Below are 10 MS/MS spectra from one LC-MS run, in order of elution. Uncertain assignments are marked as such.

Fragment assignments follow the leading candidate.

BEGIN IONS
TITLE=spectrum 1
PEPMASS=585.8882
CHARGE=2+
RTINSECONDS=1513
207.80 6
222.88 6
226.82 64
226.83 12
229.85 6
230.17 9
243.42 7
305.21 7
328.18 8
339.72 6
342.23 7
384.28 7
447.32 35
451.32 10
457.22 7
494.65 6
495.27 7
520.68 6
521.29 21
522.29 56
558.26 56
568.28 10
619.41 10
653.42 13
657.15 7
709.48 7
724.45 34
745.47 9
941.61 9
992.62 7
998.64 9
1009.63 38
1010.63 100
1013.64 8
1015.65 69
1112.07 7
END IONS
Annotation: nothing assigned
Shortlist: no reliable match

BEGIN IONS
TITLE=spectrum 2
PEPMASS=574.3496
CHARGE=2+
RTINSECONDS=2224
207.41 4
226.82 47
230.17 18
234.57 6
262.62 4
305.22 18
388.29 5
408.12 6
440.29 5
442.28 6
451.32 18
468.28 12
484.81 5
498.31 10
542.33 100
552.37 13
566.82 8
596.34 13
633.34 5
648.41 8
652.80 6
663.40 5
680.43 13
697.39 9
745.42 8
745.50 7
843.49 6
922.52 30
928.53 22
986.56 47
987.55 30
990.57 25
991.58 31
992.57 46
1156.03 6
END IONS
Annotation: nothing assigned
Shortlist: unassigned

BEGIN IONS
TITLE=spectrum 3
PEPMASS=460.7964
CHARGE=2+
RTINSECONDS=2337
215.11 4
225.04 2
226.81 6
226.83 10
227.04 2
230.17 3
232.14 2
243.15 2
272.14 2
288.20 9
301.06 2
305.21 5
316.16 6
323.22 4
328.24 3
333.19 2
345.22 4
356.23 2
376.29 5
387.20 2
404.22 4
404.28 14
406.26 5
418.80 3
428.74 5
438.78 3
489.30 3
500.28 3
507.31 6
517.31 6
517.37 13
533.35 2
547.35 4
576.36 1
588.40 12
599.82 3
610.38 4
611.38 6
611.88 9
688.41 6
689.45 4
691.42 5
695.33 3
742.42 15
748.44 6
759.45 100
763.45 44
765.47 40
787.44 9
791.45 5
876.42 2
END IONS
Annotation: nothing assigned
Shortlist: no reliable match

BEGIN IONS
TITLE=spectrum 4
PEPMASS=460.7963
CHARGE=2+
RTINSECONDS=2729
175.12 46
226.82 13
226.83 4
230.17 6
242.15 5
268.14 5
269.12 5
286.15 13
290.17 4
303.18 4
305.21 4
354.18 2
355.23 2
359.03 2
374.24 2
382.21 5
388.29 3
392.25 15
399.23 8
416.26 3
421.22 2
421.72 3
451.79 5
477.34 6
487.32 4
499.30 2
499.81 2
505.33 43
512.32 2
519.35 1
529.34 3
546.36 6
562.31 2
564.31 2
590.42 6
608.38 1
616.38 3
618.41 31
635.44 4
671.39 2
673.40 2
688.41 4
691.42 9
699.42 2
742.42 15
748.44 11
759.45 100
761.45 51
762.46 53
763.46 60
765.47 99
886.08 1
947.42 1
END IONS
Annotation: nothing assigned
Shortlist: unassigned

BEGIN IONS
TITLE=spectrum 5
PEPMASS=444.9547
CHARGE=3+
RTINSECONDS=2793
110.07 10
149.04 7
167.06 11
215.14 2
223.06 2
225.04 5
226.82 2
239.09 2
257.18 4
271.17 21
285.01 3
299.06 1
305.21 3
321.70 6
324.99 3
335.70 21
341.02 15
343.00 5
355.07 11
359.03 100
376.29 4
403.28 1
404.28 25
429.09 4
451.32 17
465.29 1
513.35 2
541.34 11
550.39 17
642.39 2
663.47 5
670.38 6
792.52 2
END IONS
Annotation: {"404.28": "b1", "451.32": "y1", "376.29": "a1", "305.21": "cleaved tag", "465.29": "y6++"}
Shortlist:
* (tmtpro)-VPVPNAK(tmtpro) 25%

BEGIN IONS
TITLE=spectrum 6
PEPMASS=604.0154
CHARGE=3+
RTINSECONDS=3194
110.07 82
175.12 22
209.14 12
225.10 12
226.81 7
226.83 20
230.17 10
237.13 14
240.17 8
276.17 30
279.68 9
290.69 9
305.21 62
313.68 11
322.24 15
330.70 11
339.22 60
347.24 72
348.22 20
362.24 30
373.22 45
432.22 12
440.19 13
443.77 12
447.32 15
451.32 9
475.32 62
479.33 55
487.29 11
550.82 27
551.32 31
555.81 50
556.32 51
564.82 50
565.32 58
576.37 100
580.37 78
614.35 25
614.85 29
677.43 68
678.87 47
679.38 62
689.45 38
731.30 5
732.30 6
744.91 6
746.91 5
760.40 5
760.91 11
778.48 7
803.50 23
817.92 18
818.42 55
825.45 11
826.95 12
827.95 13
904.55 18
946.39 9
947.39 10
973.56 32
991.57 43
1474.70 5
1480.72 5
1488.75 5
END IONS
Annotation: nothing assigned
Shortlist: none found

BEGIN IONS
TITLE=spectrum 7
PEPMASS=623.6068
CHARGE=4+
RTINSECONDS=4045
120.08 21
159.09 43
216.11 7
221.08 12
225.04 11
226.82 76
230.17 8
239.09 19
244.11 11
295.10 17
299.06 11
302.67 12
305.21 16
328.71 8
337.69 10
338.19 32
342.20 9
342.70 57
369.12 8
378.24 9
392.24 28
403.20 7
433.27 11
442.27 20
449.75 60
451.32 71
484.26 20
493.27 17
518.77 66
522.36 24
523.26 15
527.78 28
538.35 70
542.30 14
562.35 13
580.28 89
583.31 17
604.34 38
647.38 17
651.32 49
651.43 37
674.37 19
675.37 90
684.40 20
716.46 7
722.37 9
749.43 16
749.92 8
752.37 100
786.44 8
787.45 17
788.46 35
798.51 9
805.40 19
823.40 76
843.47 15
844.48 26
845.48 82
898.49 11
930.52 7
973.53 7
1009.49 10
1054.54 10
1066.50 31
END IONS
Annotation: nothing assigned
Shortlist: not identified

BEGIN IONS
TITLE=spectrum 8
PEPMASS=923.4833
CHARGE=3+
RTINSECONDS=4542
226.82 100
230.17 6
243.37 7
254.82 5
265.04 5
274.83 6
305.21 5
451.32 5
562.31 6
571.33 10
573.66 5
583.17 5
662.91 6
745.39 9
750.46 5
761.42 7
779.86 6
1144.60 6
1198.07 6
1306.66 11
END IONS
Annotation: nothing assigned
Shortlist: no peptide assigned

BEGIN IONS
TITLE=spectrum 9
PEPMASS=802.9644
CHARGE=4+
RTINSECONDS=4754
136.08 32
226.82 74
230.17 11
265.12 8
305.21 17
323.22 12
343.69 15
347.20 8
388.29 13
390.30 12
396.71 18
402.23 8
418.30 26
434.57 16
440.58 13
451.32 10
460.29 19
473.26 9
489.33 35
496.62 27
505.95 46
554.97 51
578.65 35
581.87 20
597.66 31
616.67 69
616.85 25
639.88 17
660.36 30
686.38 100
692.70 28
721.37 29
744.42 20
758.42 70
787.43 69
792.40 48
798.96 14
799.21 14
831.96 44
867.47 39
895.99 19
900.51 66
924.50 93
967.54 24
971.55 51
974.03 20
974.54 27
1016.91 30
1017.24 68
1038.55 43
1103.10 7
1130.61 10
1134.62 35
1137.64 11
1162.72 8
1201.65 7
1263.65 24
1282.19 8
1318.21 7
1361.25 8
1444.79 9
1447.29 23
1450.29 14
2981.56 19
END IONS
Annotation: {"900.51": "b11-NH3++", "489.33": "b2", "418.30": "b1", "581.87": "y8++", "305.21": "cleaved tag", "390.30": "a1", "1162.72": "y8"}
Shortlist:
* (tmtpro)-IAPLQDLK(tmtpro)AEEDDATK(tmtpro)LAQAR 60%

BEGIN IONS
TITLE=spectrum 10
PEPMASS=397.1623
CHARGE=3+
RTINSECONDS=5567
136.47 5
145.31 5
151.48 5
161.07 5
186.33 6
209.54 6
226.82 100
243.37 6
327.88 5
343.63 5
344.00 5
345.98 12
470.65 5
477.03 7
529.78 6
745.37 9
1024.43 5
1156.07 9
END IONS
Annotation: nothing assigned
Shortlist: no reliable match

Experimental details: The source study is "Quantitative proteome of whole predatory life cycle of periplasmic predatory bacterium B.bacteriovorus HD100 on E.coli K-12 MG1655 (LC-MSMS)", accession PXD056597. Origin (species): Bdellovibrio bacteriovorus HD100. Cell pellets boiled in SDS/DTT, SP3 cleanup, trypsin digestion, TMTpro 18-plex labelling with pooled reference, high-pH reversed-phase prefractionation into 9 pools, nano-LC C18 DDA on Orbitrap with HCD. The sample was digested using trypsin. MS/MS acquired on Orbitrap Fusion Lumos.